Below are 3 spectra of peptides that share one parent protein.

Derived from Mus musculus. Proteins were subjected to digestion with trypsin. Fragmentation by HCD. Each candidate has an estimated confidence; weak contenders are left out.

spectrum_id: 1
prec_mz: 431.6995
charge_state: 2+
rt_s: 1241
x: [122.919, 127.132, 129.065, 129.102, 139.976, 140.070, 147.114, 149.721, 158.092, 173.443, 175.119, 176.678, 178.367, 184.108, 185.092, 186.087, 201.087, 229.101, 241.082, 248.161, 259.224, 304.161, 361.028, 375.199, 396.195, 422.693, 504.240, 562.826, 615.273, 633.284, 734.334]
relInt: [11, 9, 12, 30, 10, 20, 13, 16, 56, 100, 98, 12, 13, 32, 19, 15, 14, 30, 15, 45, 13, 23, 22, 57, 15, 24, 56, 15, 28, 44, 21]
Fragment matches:
* 175.119 = y1 +R
* 304.161 = y2 +E
* 375.199 = y3 +A
* 504.240 = y4 +E
* 633.284 = y5 +E
* 734.334 = y6 +T
* 158.092 = y1-NH3
* 615.273 = y5-H2O
* 422.693 = prec-H2O^2
* 201.087 = EA internal
ID: QTEEAER
Confidence: 99%

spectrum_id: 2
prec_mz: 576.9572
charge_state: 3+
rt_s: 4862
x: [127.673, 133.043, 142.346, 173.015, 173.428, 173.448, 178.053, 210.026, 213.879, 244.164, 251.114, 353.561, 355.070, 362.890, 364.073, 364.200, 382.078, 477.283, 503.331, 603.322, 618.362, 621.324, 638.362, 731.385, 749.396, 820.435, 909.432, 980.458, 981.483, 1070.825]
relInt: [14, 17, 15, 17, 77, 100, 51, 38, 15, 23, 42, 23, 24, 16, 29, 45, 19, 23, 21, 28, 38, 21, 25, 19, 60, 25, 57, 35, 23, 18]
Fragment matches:
* 503.331 = y4
* 618.362 = y5 +D
* 909.432 = y7 +C[+57.0215]M
* 251.114 = b2 +[+42.0106]-AH
* 364.200 = b3 +L
* 477.283 = b4 +L
* 749.396 = b7 +GSQ
* 820.435 = b8 +A
* 980.458 = b9 +C[+57.0215]
* 603.322 = b6-H2O
* 731.385 = b7-H2O
* 133.043 = imm(C(cam))
ID: [+42.0106]-AHLLGSQAC[+57.0215]MDSLRK
Confidence: 99%

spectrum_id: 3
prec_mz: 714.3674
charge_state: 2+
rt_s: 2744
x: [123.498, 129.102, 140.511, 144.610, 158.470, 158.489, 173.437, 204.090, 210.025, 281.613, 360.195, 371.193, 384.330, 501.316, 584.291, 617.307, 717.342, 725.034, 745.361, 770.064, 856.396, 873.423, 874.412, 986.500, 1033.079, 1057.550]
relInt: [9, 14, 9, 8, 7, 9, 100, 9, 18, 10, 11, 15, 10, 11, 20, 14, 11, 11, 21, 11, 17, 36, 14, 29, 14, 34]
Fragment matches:
* 360.195 = y3 +GQR
* 617.307 = y5 +EQ
* 745.361 = y6 +Q
* 873.423 = y7 +Q
* 986.500 = y8 +L
* 1057.550 = y9 +A
* 371.193 = b3 +LEQ
* 856.396 = y7-NH3
* 584.291 = y10-H2O^2
ID: LEQALQQEQGQR
Confidence: 99%

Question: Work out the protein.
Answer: Coiled-coil domain-containing protein 157 (Ccdc157, Q5SPX1).

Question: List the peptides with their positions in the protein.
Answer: AHLLGSQACMDSLRK (2-16), LEQALQQEQGQR (321-332), QTEEAER (335-341).

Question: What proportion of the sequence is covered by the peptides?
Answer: They cover 34 of 718 residues (5%).